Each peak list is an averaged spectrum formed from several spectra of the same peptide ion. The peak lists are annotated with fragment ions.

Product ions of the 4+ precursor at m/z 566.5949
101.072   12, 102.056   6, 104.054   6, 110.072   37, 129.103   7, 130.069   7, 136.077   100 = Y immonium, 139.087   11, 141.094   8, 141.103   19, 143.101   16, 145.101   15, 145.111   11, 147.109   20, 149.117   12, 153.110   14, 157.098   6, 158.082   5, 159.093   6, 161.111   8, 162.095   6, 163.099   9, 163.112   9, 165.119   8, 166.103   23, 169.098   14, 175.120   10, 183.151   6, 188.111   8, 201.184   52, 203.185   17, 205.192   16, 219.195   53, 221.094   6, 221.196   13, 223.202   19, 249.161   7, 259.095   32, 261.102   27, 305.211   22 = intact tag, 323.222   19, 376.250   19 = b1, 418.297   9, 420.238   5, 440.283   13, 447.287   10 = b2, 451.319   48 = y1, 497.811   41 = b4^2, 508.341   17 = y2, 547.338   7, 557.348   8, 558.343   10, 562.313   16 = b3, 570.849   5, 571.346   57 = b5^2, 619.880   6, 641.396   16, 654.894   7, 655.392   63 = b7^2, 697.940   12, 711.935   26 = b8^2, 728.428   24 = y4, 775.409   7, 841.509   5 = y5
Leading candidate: [+304.2054]-AAN[+0.9840]K[+304.2054]FPAIIYGGK[+304.2054]
Estimated probability: 99%
Next best: none
Modifications: an iTRAQ 8-plex tag on the N-terminus, deamidation on N3, an iTRAQ 8-plex tag on K4 and an iTRAQ 8-plex tag on K13; Calculated monoisotopic mass: 2262.3504 Da; Matched intensity: 40%; Bond coverage: 10 of 12; Source protein: Large ribosomal subunit protein bL25 (rplY, P68919); Location: 22-34; Order not shown by the fragments: P6-A7, Y10-G11

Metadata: Sample organism: Escherichia coli. Fragmented by HCD.